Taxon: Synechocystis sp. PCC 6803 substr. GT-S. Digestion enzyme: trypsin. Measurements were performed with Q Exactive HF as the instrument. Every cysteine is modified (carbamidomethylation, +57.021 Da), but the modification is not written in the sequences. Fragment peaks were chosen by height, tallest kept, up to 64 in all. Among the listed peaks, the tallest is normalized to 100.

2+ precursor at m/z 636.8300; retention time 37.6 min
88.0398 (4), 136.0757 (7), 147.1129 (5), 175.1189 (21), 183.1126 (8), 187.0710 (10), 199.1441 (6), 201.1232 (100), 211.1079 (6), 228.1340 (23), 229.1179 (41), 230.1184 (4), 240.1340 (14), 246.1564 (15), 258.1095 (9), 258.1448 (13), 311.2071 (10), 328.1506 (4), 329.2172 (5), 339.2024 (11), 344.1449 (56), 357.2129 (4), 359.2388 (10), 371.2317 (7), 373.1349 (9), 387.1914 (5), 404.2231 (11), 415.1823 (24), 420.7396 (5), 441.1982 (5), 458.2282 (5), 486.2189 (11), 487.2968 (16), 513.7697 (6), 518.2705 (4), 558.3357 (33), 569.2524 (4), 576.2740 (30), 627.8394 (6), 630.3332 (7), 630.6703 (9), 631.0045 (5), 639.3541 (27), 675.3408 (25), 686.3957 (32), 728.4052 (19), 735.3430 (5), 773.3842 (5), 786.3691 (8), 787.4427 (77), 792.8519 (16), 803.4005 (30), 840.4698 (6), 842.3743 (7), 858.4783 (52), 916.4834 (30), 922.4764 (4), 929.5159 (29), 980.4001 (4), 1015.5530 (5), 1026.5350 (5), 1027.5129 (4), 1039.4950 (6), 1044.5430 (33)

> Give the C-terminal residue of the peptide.
R (arginine).

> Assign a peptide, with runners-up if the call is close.
DLDAATQAQLAR 0.99

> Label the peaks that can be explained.
88.0398 (a1+), 175.1189 (y1+), 187.0710 (internal-DA), 201.1232 (a2+), 211.1079 (b2-H2O+), 229.1179 (b2+), 246.1564 (y2+), 258.1095 (internal-DAA), 344.1449 (b3+), 359.2388 (y3+), 415.1823 (b4+), 420.7396 (y8-H2O++), 486.2189 (b5+), 487.2968 (y4+), 513.7697 (y10-H2O++), 558.3357 (y5+), 569.2524 (b6-H2O+), 686.3957 (y6+), 786.3691 (b8+), 787.4427 (y7+), 840.4698 (y8-H2O+), 858.4783 (y8+), 929.5159 (y9+), 1026.5350 (y10-H2O+), 1027.5129 (b10+), 1044.5430 (y10+)

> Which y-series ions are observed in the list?
y1, y2, y3, y4, y5, y6, y7, y8, y9 and y10.